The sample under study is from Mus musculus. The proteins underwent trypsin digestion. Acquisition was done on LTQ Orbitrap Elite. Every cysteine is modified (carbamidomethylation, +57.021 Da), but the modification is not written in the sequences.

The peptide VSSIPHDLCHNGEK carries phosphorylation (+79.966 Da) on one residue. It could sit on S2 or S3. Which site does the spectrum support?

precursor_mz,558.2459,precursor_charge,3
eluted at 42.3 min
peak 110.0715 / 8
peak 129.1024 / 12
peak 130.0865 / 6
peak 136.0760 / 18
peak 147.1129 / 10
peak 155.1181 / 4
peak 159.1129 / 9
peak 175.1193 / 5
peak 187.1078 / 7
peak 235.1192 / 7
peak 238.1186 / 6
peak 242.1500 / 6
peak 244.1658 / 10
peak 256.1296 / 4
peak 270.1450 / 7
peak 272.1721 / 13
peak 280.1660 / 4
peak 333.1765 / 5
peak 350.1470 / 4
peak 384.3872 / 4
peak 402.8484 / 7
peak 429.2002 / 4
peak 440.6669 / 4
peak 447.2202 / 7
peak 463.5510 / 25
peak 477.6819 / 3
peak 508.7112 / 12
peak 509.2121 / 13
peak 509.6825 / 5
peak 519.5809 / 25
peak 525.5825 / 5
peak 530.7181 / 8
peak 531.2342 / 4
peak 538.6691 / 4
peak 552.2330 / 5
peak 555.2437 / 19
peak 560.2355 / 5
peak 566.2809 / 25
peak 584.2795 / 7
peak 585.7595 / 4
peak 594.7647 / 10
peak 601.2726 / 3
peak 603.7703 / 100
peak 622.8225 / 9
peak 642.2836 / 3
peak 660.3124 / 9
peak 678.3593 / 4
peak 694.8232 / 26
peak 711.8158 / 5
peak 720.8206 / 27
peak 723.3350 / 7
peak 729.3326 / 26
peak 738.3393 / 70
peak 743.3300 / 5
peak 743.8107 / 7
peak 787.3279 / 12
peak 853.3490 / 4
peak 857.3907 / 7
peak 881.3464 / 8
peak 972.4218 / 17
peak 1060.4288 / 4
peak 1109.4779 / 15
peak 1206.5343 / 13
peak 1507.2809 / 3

S3 is the site: VSS(+79.97)IPHDLCHNGEK. ion(s): b2+ at 187.1078 and y12++ at 743.8107 | fits: S3 | does not fit: S2.

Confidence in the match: 99%
Peak assignments: [(147.1129, "y1+ +K"), (333.1765, "y3+ +GE"), (447.2202, "y4+ +N"), (584.2795, "y5+ +H"), (857.3907, "y7+ +LC"), (429.2002, "y7++"), (972.4218, "y8+ +D"), (1109.4779, "y9+ +H"), (555.2437, "y9++"), (1206.5343, "y10+ +P"), (603.7703, "y10++"), (660.3124, "y11++ +I"), (743.8107, "y12++ +S(+79.97)"), (787.3279, "y13++ +S"), (187.1078, "b2+ +VS"), (129.1024, "y1-H2O+"), (130.0865, "y1-NH3+"), (594.7647, "y10-H2O++"), (694.8232, "y12-H3PO4++"), (738.3393, "y13-H3PO4++"), (256.1296, "b3-H3PO4+"), (159.1129, "a2+"), (525.5825, "p-H3PO4+++"), (235.1192, "int PH"), (350.1470, "int PHD"), (110.0715, "imm. H")]